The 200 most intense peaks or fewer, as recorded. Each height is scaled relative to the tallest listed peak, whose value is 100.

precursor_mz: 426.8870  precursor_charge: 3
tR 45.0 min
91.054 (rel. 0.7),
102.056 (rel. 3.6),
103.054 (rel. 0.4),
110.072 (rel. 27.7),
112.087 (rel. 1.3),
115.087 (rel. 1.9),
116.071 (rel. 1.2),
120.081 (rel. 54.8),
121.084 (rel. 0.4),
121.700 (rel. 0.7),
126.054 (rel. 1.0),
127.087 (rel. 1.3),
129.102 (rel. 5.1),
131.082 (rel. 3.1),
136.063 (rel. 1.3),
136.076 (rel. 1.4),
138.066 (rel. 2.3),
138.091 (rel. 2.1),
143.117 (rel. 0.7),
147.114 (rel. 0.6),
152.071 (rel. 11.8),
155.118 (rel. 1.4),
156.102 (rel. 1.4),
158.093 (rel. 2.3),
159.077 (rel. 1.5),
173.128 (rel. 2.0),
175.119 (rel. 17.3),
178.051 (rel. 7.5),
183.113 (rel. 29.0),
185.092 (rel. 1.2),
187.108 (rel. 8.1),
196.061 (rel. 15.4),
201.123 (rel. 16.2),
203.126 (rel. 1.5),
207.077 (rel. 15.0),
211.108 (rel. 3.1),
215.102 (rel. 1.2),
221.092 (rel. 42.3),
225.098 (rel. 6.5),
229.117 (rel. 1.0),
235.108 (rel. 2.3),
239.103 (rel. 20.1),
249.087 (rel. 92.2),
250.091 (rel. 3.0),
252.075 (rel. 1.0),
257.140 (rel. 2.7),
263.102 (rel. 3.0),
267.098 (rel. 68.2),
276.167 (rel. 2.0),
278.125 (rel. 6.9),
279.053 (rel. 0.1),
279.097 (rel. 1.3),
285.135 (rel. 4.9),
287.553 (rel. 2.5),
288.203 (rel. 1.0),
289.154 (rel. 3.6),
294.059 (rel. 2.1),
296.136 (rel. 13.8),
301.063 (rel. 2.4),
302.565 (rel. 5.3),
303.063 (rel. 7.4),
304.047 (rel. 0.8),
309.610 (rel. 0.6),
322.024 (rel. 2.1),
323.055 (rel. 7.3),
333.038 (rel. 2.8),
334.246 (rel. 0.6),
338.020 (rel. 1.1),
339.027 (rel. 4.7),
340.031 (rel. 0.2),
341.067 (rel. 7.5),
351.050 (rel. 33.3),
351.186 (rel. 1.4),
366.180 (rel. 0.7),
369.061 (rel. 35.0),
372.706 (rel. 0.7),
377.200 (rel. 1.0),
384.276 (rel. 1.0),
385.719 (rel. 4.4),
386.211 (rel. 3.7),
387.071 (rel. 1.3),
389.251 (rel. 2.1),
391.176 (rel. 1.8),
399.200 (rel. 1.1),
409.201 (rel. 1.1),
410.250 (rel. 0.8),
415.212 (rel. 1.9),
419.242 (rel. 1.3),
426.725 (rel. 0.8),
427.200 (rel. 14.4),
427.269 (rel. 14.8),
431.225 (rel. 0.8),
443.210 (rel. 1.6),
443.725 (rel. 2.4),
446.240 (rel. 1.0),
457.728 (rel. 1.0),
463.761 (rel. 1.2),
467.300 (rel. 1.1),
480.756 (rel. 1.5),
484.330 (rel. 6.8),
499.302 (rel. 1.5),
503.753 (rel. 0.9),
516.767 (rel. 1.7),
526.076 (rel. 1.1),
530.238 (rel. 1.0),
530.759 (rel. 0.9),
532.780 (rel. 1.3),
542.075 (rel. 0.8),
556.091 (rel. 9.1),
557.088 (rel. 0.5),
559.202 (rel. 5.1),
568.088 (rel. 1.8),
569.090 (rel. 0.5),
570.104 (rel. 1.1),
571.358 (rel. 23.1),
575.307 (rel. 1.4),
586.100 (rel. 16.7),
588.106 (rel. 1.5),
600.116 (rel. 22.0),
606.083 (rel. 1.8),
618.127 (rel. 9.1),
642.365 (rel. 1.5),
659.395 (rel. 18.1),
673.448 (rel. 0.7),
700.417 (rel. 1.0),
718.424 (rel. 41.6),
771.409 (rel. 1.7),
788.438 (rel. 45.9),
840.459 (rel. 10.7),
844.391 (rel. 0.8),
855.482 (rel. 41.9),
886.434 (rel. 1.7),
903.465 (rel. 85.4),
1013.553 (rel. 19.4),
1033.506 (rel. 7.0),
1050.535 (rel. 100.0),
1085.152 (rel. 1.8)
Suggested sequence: EVFDENRLTR
Chance of being right: 99%
Modifications: none; Elemental formula: C54H87N17O19; Monoisotopic mass: 1277.6364 Da; Precursor error: +2.2 ppm; Matched intensity: 32%; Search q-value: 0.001; Source protein: E3 ubiquitin-protein ligase NEDD4-like (NEDD4L, Q96PU5); Location: 92-101; Measured neutral mass: 1277.639 Da; Order taken from the database: N6-R7
Explained peaks:
* 102.056 = a1
* 112.087 = imm R-NH3
* 120.081 = imm F
* 121.084 = imm F+i
* 158.093 = y1-NH3
* 175.119 = y1
* 201.123 = a2
* 211.108 = b2-H2O
* 229.117 = b2
* 276.167 = y2
* 385.719 = y6-H2O^2
* 386.211 = y6-NH3^2
* 389.251 = y3
* 443.725 = y7-NH3^2
* 516.767 = y8-H2O^2
* 575.307 = y9^2
* 642.365 = y5-NH3
* 659.395 = y5
* 771.409 = y6-NH3
* 788.438 = y6
* 886.434 = y7-NH3
* 903.465 = y7
* 1033.506 = y8-NH3
* 1050.535 = y8

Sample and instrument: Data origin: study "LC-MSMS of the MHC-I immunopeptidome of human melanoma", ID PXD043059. Sample from Homo sapiens. Experimental condition: extract: MHC class I immunoprecipitated peptides. No digest: the peptides were measured without adding a protease. The instrument was orbitrap.